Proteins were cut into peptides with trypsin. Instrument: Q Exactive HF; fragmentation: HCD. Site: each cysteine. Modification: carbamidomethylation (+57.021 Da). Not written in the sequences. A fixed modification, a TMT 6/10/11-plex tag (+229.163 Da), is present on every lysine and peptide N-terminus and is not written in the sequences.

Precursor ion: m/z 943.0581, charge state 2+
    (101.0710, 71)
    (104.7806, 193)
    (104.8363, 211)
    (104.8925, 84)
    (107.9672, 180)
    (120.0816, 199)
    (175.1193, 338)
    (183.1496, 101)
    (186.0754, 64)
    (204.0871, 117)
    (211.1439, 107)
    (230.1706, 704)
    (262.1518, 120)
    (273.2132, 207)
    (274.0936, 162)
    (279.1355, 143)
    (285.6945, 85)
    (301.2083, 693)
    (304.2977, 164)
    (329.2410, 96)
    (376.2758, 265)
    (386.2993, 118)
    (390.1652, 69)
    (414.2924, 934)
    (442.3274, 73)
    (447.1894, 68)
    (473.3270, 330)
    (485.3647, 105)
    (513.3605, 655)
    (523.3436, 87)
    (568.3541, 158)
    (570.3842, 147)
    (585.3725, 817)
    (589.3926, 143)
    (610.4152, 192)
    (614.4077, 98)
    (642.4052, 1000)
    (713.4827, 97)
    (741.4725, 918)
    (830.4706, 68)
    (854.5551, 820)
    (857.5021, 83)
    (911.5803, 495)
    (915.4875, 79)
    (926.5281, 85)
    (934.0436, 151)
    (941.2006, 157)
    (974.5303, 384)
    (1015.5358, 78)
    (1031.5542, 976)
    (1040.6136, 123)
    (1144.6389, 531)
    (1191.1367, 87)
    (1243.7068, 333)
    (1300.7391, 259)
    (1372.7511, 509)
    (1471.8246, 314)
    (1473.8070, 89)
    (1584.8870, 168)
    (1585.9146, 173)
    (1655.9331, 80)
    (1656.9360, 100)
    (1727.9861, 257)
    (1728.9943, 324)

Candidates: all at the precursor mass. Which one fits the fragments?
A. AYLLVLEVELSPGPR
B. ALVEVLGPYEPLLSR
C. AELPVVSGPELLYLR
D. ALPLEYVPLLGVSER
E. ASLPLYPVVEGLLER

It is B, ALVEVLGPYEPLLSR. b and y ions that find a matching peak: 3 for A, 17 for B, 3 for C, 5 for D and 3 for E.

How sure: confident
Explained peaks: y1 +R at 175.1193 | y2 +S at 262.1518 | y5 +PLL at 585.3725 | y8 +PYE at 974.5303 | y9 +G at 1031.5542 | y10 +L at 1144.6389 | y11 +V at 1243.7068 | y12 +E at 1372.7511 | y13 +V at 1471.8246 | b1 +A at 301.2083 | b2 +L at 414.2924 | b3 +V at 513.3605 | b4 +E at 642.4052 | b5 +V at 741.4725 | b6 +L at 854.5551 | b7 +G at 911.5803 | b10 +PYE at 1300.7391 | a1 at 273.2132 | a2 at 386.2993 | a3 at 485.3647 | a4 at 614.4077 | a5 at 713.4827 | parent-H2O^2 at 934.0436 | int. PL-CO at 183.1496 | int. PL at 211.1439 | int. PYE at 390.1652 | int. GPYE at 447.1894 | cleaved tag at 230.1706